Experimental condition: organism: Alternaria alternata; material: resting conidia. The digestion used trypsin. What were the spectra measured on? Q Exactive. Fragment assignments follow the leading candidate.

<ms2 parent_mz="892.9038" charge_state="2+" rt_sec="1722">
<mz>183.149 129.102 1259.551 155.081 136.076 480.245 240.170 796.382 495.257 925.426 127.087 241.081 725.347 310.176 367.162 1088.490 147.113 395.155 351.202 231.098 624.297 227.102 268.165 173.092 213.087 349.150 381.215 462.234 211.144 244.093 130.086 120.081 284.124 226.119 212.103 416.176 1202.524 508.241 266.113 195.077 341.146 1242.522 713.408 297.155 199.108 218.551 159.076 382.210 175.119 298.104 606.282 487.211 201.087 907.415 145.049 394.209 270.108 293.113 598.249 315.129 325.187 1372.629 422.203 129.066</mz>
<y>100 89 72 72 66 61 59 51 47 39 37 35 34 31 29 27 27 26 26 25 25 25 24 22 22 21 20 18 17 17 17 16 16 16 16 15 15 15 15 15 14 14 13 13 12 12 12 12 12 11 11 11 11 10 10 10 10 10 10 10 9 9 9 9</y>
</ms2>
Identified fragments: 129.102 is y1-H2O, 130.086 is y1-NH3, 136.076 is imm Y, 147.113 is y1, 231.098 is a2, 241.081 is b2-H2O, 266.113 is internal EGP-H2O, 268.165 is internal GPI, 284.124 is internal EGP, 298.104 is b3-H2O, 310.176 is y2, 315.129 is internal ENA, 325.187 is internal GPIG, 349.150 is internal NAY, 381.215 is y3, 382.210 is internal PIGN, 395.155 is b4-H2O, 416.176 is internal ATEN, 495.257 is y4, 508.241 is b5-H2O, 606.282 is y5-H2O, 624.297 is y5, 725.347 is y6, 796.382 is y7, 907.415 is y8-H2O, 925.426 is y8, 1088.490 is y9, 1202.524 is y10, 1242.522 is y11-NH3, 1259.551 is y11, 1372.629 is y12
Candidate: EEGPIGNYEATENAYK, near certain, 99%
Mods: none
Molecular formula: C77H113N19O30
Precursor mass error: +1.7 ppm
Intensity explained: 53%
Bonds covered: 12 of 15
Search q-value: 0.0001
Cleavage: one end was not made by the enzyme
Residues whose order the peaks leave open: E1-P4